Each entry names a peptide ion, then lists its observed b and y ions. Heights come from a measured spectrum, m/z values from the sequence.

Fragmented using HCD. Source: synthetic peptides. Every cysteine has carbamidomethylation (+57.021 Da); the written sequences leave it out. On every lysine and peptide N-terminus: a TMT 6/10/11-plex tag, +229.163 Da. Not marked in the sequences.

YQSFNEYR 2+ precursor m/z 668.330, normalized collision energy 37
175.119 599 y1
338.182 999 y2
393.234 320 b1
467.225 50 y3
521.292 340 b2
608.324 400 b3
728.336 60 y5
755.393 250 b4
815.368 170 y6
869.435 450 b5
943.427 230 y7
998.478 410 b6

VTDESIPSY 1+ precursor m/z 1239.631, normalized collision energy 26
329.239 30 b1
366.166 30 y3
430.286 20 b2
545.313 100 b3
674.356 90 b4
761.388 400 b5
874.472 999 b6
971.525 30 b7
1058.557 50 b8

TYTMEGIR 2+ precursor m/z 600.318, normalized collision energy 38
175.119 999 y1
288.203 40 y2
331.218 310 b1
345.224 779 y3
474.267 50 y4
494.281 160 b2
595.329 360 b3
605.308 60 y5
706.355 80 y6
726.369 200 b4
855.412 180 b5
869.419 130 y7
912.433 300 b6
1025.517 70 b7

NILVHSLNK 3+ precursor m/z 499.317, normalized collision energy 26
344.213 20 b1
345.721 10 y4^2
376.276 130 y1
403.758 829 b5^2
414.250 559 y5^2
447.274 739 b6^2
457.297 130 b2
463.785 60 y6^2
490.319 789 y2
503.816 140 b7^2
560.837 90 b8^2
570.381 330 b3
603.403 470 y3
669.450 999 b4
690.435 989 y4
806.509 50 b5
827.494 110 y5
926.562 30 y6

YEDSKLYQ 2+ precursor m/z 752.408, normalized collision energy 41
147.076 60 y1
310.140 30 y2
393.234 290 b1
522.276 300 b2
541.300 250 b5^2
597.842 160 b6^2
637.303 999 b3
679.374 50 b7^2
724.335 250 b4
780.482 70 y4
867.514 200 y5
982.541 70 y6
1081.593 20 b5
1111.583 70 y7